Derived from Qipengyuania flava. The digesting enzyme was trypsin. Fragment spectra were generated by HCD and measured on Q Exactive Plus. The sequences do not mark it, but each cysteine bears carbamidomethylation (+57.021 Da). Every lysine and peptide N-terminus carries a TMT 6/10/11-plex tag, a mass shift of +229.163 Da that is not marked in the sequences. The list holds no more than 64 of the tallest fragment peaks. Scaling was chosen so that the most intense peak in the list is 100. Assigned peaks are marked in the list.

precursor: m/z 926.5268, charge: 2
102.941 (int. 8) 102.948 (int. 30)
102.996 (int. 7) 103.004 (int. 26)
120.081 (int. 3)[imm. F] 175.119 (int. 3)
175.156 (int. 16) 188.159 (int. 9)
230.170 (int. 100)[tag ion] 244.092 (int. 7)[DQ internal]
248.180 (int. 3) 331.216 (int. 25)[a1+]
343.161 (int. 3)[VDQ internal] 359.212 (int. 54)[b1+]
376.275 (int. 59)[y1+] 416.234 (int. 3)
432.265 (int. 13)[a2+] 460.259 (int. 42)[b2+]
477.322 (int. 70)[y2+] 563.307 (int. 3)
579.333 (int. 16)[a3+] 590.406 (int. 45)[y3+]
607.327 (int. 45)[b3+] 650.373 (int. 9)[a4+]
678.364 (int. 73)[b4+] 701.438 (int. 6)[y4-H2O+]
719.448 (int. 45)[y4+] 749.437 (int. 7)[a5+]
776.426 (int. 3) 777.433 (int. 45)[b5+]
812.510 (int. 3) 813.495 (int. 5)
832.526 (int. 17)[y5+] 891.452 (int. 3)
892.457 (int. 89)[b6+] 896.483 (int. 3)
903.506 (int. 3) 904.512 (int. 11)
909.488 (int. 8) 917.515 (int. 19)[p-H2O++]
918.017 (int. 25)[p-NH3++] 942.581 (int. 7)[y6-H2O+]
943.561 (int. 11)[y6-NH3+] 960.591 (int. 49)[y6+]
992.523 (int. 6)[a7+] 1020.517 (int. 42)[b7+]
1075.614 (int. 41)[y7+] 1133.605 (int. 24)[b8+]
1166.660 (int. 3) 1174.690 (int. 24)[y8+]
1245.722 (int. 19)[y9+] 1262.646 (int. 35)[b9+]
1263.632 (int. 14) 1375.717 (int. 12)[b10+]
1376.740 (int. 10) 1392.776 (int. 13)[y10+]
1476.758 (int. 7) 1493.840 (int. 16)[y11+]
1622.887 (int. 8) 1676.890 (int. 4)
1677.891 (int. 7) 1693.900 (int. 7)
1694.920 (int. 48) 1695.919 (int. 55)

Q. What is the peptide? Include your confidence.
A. ETFAVDQIEITK, 0.99

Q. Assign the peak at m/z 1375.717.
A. That peak, m/z 1375.717, is b10+: the first 10 residues (ETFAVDQIEI), charge 1+.

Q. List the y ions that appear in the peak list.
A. y1, y2, y3, y4, y5, y6, y7, y8, y9, y10 and y11.